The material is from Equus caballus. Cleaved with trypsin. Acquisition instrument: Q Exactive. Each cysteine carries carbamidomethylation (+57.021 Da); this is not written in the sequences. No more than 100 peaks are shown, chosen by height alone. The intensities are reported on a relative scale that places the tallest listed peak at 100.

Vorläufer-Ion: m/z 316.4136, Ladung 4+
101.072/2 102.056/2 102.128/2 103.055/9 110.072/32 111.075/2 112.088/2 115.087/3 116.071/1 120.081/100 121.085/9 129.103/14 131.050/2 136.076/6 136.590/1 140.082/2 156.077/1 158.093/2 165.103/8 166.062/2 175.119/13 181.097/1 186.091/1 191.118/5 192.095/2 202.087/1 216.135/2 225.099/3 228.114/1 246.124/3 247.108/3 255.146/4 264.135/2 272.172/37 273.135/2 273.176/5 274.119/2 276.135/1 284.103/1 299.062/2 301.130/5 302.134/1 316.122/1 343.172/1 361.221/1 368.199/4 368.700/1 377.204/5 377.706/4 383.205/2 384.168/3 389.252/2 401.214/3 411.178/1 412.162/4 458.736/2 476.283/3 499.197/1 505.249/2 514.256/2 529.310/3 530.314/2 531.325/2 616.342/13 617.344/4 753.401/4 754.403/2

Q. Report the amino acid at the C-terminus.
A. Arginine [R].

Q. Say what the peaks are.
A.
| m/z | ion |
|---|---|
| 175.119 | y1+ +R |
| 272.172 | y2+ +P |
| 136.590 | y2++ |
| 401.214 | y3+ +E |
| 529.310 | y4+ +K |
| 616.342 | y5+ +S |
| 753.401 | y6+ +H |
| 377.204 | y6++ |
| 458.736 | y7++ +Y |
| 158.093 | y1-NH3+ |
| 255.146 | y2-NH3+ |
| 383.205 | y3-H2O+ |
| 368.199 | y6-H2O++ |
| 514.256 | y8-NH3++ |
| 191.118 | a2+ |
| 216.135 | SK internal |
| 225.099 | HS internal |
| 273.135 | YH-CO internal |
| 276.135 | FQ internal |
| 301.130 | YH internal |
| 101.072 | Imm-Q |
| 102.056 | Imm-E |
| 110.072 | Imm-H |
| 112.088 | Imm-R-NH3 |
| 120.081 | Imm-F |
| 136.076 | Imm-Y |
| 111.075 | Imm-H 13C |
| 121.085 | Imm-F 13C |
| 273.176 | y2+ 13C |
| 302.134 | YH internal 13C |
| 368.700 | y6-H2O++ 13C |
| 377.706 | y6++ 13C |
| 530.314 | y4+ 13C |
| 617.344 | y5+ 13C |
| 754.403 | y6+ 13C |

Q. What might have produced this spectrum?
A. AFQYHSKEPR (99%)

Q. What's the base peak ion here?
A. That's Imm-F at m/z 120.081, in other words the immonium ion of phenylalanine.